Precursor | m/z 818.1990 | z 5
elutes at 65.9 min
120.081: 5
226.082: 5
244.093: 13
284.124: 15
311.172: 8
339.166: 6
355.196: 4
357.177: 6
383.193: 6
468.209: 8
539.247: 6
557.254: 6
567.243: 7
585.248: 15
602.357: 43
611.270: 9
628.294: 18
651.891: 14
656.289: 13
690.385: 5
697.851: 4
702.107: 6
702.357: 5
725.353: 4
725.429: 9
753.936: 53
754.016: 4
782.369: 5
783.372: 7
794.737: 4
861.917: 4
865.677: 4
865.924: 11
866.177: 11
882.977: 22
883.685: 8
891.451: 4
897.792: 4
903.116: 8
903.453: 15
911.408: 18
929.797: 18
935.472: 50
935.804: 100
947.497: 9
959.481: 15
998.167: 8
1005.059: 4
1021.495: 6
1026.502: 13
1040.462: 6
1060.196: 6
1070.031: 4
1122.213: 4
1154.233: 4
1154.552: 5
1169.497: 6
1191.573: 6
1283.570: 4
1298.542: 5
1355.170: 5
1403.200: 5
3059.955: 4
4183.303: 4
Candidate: ENIEAAPGEVSDAPPTKQDDEEEEGFVPVISHGRRPGK (90%)
Chemical formula: C174H272N50O64
Calculated monoisotopic mass: 4085.9566 Da
Precursor mass error: +0.5 ppm
Bonds covered: 16 of 37
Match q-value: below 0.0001
From protein: La-related protein 1-like (LOC113508673, A0A7E5X2W4)
Position in protein: 65-102
Order not fixed by the main ion series: E1-N2, E4-A5, S11-A13, P15-E21, P28-K38
Peak labels:
Imm-F: 120.081
b2-H2O: 226.082
b2: 244.093
int(PGE): 284.124
b3-H2O: 339.166
b3: 357.177
int(PGEV): 383.193
b4-H2O: 468.209
b5-H2O: 539.247
b5: 557.254
int(PGEVSD): 585.248
y11(2+): 602.357
b6-NH3: 611.270
b6: 628.294
y12(2+): 651.891
b7: 725.353
y13(2+): 725.429
y14(2+): 753.936
b8: 782.369
y16(2+): 882.977
y24(3+): 903.116
y24(3+) 13C: 903.453
b9: 911.408
y25(3+): 935.472
y25(3+) 13C: 935.804
y17(2+): 947.497
y28(3+): 1026.502
b13: 1283.570

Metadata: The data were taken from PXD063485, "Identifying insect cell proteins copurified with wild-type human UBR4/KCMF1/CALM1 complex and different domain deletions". The sample was obtained from Trichoplusia ni. Sample details: strain: High Five cells; material: purified recombinant human UBR4/KCMF1/CALM1 complex with copurified insect proteins; extract: HisTrap affinity and size-exclusion purification. Peptides were produced with trypsin as the protease. Instrument = Orbitrap Exploris 480; fragmentation = HCD.